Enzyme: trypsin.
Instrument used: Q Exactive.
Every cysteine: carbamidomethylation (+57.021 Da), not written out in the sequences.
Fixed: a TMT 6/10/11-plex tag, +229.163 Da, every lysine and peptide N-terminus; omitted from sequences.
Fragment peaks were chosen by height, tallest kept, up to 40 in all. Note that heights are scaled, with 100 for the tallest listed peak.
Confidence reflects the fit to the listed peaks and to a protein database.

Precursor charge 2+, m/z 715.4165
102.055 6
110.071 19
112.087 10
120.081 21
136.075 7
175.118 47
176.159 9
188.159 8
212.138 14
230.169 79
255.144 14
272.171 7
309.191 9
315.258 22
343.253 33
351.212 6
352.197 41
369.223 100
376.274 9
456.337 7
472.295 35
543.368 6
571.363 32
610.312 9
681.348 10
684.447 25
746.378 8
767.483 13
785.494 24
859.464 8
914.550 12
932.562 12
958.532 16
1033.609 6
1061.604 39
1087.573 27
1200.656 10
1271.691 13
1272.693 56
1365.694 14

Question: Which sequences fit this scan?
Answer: IEVITFEPPR (99%)

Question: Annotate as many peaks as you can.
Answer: 102.06 is Imm-E | 112.09 is Imm-R-NH3 | 120.08 is Imm-F | 175.12 is y1 | 230.17 is intact tag | 255.14 is y2-NH3 | 272.17 is y2 | 315.26 is a1 | 343.25 is b1 | 351.21 is y3-H2O | 352.20 is y3-NH3 | 369.22 is y3 | 472.30 is b2 | 543.37 is a3 | 571.36 is b3 | 684.45 is b4 | 746.38 is y6 | 767.48 is b5-H2O | 785.49 is b5 | 859.46 is y7 | 914.55 is b6-H2O | 932.56 is b6 | 958.53 is y8 | 1033.61 is a7 | 1061.60 is b7 | 1087.57 is y9

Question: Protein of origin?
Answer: Uncharacterized protein (NEMVEDRAFT_v1g241557, A7RYG4), residues 194 to 203.

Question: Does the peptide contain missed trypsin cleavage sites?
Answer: Zero missed sites.